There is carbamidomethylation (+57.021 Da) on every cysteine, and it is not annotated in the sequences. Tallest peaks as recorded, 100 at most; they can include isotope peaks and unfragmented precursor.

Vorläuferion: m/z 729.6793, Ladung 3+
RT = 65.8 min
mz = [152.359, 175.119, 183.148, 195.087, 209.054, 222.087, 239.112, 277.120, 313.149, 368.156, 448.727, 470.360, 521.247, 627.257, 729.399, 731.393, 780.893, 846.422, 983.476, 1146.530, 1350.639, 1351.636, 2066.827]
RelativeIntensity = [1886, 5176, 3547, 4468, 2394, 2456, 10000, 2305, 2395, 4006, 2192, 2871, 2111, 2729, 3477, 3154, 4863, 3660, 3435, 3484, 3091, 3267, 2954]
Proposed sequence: THEAGMPIGFYHDLALGSDR - probable
Formula: C96H143N27O30S
Share of listed intensity explained: 61%
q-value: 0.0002
Protein match: 4-alpha-glucanotransferase (malQ, A0A0K2G9G5)
Residues: 420-439
Taxon: Nitrospira moscoviensis
Residues whose order the peaks leave open: T1-H2, A4-M6, P7-I8, G9-F10, L14-D19
Labelled peaks: y1 at 175.119 | b2 at 239.112 | b3 at 368.156 | b10(2+) at 521.247 | b6 at 627.257 | y7 at 731.393 | y14(2+) at 780.893 | y8 at 846.422 | y9 at 983.476 | y10 at 1146.530 | y12 at 1350.639 | y12 13C at 1351.636

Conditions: This one is from Nitrospira moscoviensis. Deep discovery proteomics of the nitrite-oxidizing bacterium Nitrospira moscoviensis grown on nitrite in a membrane bioreactor, to confirm expression of a genome-scale metabolic model. A soluble/whole-cell protein digest was split into 8 high pH reversed-phase fractions, and a membrane protein fraction was digested with five protease schemes; each was injected in duplicate. Recorded for this sample: run type: fraction series; strain: M-1; genome: NZ_CP011801.1; material: cells; medium: NOB mineral salts medium with nitrite; setting: membrane bioreactor, steady state; extract: soluble protein fraction, high pH reversed-phase fractionated; fraction: high pH fraction 5. The protein sample was treated with trypsin for digestion. Source instrument: Q Exactive.